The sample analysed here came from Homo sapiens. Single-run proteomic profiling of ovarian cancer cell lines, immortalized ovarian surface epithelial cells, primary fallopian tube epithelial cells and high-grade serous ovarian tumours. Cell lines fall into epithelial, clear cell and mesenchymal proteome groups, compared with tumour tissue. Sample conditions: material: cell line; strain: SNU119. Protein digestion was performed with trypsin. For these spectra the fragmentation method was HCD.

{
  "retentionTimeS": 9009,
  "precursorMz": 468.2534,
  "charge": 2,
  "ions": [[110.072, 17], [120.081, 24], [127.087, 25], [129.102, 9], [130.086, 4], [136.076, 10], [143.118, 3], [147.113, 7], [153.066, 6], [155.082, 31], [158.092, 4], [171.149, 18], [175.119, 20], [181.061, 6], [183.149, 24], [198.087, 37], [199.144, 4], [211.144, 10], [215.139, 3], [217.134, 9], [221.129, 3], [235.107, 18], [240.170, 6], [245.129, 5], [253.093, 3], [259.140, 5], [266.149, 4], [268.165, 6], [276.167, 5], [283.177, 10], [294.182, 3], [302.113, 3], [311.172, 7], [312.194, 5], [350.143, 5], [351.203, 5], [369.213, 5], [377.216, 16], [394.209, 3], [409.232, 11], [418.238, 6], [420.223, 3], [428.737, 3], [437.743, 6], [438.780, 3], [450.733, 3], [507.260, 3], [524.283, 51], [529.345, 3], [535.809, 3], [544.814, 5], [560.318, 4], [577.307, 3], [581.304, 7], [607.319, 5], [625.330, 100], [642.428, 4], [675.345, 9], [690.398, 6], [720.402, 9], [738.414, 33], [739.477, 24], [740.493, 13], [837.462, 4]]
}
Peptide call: (carb)-GPLTFTTR
Estimated confidence: almost certain
Elemental formula: C41H66N12O13
Theoretical neutral mass: 934.4872 Da
Matched intensity: 56%
Bonds covered: 7 of 7
Protein: Myosin-14 (MYH14, Q7Z406)
Stretches of unproven order: none
Fragment matches:
y1 175.119
y2 276.167
y3 377.216
y4 524.283
y5 625.330
y6 738.414
y7²⁺ 418.238
b2 198.087
b3 311.172
y1-NH3 158.092
y2-NH3 259.140
y4-NH3 507.260
y5-H2O 607.319
y6-H2O 720.402
y7-H2O²⁺ 409.232
b4-H2O 394.209
a3 283.177
internal PL-CO 183.149
internal PL 211.144
internal LT 215.139
internal PLT-H2O 294.182
internal PLT 312.194
imm F 120.081